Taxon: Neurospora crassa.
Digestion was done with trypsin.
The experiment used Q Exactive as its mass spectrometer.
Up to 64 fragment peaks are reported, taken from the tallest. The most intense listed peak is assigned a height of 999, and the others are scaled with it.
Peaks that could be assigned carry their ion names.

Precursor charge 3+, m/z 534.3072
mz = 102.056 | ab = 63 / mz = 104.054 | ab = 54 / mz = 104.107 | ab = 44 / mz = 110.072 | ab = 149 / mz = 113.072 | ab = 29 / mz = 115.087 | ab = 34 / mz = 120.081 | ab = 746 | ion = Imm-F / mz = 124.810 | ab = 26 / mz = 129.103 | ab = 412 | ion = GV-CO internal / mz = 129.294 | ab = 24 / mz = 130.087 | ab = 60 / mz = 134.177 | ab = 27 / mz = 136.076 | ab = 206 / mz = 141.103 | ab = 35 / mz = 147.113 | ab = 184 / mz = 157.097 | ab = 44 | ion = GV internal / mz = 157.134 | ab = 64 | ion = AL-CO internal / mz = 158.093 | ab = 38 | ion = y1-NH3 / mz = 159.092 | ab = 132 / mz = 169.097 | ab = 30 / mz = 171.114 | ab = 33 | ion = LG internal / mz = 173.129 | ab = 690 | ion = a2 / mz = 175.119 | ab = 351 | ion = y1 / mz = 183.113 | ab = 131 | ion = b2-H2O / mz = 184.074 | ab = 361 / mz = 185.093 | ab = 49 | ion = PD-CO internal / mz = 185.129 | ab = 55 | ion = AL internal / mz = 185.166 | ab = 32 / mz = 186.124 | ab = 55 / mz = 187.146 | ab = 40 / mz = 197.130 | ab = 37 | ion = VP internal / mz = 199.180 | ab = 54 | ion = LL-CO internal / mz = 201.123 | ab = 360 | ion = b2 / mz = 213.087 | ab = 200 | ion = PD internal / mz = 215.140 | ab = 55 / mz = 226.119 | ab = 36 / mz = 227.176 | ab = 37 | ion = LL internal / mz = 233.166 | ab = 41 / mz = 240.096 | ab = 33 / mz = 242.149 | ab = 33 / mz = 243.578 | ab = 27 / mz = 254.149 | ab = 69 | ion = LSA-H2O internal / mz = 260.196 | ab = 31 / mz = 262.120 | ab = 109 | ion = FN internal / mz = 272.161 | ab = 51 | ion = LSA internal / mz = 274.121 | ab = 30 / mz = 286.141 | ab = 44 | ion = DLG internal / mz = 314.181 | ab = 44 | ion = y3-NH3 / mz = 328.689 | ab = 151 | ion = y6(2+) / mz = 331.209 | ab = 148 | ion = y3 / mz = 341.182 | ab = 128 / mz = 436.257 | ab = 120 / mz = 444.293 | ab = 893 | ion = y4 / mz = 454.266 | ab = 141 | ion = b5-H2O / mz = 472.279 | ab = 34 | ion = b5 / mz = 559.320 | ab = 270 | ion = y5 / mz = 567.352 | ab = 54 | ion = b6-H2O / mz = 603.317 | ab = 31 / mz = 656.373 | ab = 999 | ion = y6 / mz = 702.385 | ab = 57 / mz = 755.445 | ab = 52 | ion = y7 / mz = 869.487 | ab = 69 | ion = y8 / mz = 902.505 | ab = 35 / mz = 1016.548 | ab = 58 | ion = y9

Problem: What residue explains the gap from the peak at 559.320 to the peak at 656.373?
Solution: Spacing 97.053 -> proline (P), residue mass 97.053.

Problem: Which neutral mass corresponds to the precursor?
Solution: The value is 1599.900 Da, the product of (m/z − 1.00728) and 3.

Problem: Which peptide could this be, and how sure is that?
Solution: SLLSALFNVPDLGVR
Certainty: secure
Other contenders: none close